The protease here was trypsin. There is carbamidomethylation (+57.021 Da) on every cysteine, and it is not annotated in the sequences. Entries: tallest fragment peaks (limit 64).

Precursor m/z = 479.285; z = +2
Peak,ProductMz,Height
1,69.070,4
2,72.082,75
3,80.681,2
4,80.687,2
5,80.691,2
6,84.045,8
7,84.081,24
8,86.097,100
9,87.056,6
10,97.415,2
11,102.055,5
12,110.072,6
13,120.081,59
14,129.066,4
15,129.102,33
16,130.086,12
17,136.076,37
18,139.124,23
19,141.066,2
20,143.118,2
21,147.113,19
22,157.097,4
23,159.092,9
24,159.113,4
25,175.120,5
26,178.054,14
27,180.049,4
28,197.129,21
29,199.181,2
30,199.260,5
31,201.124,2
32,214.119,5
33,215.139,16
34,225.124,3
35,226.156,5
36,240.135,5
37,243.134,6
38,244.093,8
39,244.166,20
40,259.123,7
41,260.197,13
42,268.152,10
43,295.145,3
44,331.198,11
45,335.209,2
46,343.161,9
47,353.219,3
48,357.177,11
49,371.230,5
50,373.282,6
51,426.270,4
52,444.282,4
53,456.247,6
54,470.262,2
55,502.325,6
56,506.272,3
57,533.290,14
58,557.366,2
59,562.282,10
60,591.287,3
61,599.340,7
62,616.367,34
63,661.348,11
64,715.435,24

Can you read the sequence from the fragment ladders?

The precursor appears at m/z 479.285 with charge 2+; its neutral mass is 956.555 Da.

y ladder (C-terminus first), start = water + proton (19.018):
y1 147.113: +128.095 = K
y2 260.197: +113.084 = L/I
y3 373.282: +113.085 = L/I
y4 502.325: +129.043 = E
y5 616.367: +114.042 = N
y6 715.435: +99.068 = V
Delta mass, final y ion to intact peptide (MH+): 242.13 = possibly E + L/I, or K + N (order not shown)

b series, N-terminal residue first, counted from a proton (1.007):
b2 243.134: +242.127 = possibly E + L/I, or K + N (order not shown)
b4 456.247: +213.113 = possibly G + R, or N + V (order not shown)

Result: <gap 242.127>VNELLK, incomplete where a mass is shown. Any L could be I.

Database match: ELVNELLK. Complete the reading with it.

Gap 242.127 -> EL (242.127)
The peptide's calculated mass is 956.554 Da.

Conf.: confident, 99%
Identified fragments:
  72.082 V immonium
  84.045 E-H2O immonium
  84.081 K-NH3 immonium
  86.097 L/I immonium
  87.056 N immonium
  102.055 a1
  129.102 y1-H2O
  130.086 y1-NH3
  147.113 y1
  214.119 internal-VN
  215.139 a2
  225.124 b2-H2O
  243.134 b2
  244.093 internal-NE
  260.197 y2
  343.161 internal-VNE
  357.177 internal-NEL
  373.282 y3
  456.247 b4
  470.262 internal-NELL
  502.325 y4
  599.340 y5-NH3
  616.367 y5
  715.435 y6
Likely also present: EKLPKPSNWGGYILSPK (4+), giving y2 244.166, y3 331.198, b3 371.230, y4 444.282, y5 557.366